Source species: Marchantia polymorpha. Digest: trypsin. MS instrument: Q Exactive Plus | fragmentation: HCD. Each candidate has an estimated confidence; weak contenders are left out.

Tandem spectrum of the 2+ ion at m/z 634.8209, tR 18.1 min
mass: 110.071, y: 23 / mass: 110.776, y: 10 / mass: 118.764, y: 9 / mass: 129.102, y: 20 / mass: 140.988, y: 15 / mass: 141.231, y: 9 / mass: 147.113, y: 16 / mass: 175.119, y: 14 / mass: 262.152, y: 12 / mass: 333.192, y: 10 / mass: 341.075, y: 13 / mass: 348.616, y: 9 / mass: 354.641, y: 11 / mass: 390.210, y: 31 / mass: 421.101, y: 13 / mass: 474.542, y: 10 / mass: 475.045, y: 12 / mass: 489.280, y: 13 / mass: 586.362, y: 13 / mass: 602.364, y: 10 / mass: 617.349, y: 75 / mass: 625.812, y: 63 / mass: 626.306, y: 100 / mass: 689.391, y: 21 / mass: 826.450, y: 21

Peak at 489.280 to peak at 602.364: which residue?
The gap equals 113.084 and corresponds to leucine or isoleucine (L/I), which has a residue mass of 113.084.

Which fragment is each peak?
110.071 (Imm-H) | 175.119 (y1) | 262.152 (y2) | 390.210 (y3) | 489.280 (y4) | 602.364 (y5) | 625.812 (p-H2O²⁺) | 626.306 (p-NH3²⁺) | 689.391 (y6) | 826.450 (y7)

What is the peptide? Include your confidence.
1. QNAEHSLVQSR: very strong, 99%

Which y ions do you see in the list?
y1, y2, y3, y4, y5, y6 and y7.